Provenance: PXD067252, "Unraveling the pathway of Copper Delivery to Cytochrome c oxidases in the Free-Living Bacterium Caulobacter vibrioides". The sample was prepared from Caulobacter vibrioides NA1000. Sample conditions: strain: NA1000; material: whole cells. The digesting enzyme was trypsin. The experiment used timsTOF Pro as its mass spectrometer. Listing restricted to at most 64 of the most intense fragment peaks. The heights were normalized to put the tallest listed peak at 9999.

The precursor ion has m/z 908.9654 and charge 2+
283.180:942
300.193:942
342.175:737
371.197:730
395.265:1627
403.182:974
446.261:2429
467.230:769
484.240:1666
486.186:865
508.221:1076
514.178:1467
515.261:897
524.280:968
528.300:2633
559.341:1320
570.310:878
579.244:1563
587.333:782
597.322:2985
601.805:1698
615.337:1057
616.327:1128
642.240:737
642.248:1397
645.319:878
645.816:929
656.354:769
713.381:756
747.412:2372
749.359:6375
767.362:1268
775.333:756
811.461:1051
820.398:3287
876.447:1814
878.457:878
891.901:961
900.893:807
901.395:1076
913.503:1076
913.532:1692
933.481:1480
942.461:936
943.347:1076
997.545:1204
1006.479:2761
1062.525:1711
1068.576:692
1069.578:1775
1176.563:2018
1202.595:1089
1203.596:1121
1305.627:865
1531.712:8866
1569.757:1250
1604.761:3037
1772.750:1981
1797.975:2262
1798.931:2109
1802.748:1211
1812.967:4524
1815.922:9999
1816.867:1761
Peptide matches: {"VISLDSPVWAGLAM[Oxidation]EGR": "high, 99%"}
Mods: oxidation on M14 | Formula: C80H129N21O25S | Intensity explained: 34% | Bonds covered: 9 of 16 | Protein: Universal stress protein family (CCNA_01519, A0A0H3C898)
Peak labels: y4 at 508.221; y5 at 579.244; y7 at 749.359; y8 at 820.398; y9 at 1006.479; y11 at 1202.595; y11^2 at 601.805; y12^2 at 645.319; y15 at 1604.761; b3 at 300.193; b5 at 528.300; b6 at 615.337; b8 at 811.461; b9 at 997.545; b10 at 1068.576; y5-CH4SO at 515.261; b4-H2O at 395.265; b6-H2O at 597.322; int(SLDS) at 403.182; y12^2 13C at 645.816; y11 13C at 1203.596
Probable second peptide in the scan: DGDPEQDWEGMIGELK, charge 2, m/z 909.89; its peaks: y4 at 446.261; b5 at 514.178; b6 at 642.240; y7 at 747.412; y8 at 876.447; b8 at 943.347; y9 at 1062.525; y13 at 1531.712